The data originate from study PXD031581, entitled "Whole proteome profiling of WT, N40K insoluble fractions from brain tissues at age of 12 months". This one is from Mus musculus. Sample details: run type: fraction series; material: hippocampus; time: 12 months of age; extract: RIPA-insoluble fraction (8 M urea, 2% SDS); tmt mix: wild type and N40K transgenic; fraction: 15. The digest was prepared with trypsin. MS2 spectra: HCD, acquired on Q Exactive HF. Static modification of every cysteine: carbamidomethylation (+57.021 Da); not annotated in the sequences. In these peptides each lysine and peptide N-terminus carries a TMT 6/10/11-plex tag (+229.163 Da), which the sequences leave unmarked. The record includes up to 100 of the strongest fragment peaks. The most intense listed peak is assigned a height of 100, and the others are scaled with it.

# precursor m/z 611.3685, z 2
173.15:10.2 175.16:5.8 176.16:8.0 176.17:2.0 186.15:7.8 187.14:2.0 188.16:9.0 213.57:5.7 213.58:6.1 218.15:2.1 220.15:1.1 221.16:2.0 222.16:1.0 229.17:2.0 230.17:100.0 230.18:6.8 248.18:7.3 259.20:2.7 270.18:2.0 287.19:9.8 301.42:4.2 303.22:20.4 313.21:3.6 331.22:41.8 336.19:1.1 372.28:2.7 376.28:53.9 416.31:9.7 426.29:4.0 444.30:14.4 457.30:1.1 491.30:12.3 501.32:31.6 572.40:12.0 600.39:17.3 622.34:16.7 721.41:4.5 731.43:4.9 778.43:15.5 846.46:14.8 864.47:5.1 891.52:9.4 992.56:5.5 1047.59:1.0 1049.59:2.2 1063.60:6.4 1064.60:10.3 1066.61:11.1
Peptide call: TIGVMDK (0.99)
Calculated mass: 1220.7204 Da
Backbone bonds with an ion: 6 of 6
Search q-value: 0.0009
Protein: Centrosomal protein of 135 kDa (Cep135, Q6P5D4)
Protein positions: 728-734
Protein's organism: Mus musculus
Neutral mass: 1220.722 Da
Residues whose order the peaks leave open: none
Peaks accounted for: whole tag 230.17, internal IGV 270.18, a1 303.22, b1 331.22, y1 376.28, a2 416.31, b2-H2O 426.29, b2 444.30, y2 491.30, b3 501.32, a4 572.40, b4 600.39, y3 622.34, y4 721.41, b5 731.43, y5 778.43, b6 846.46, y6 891.52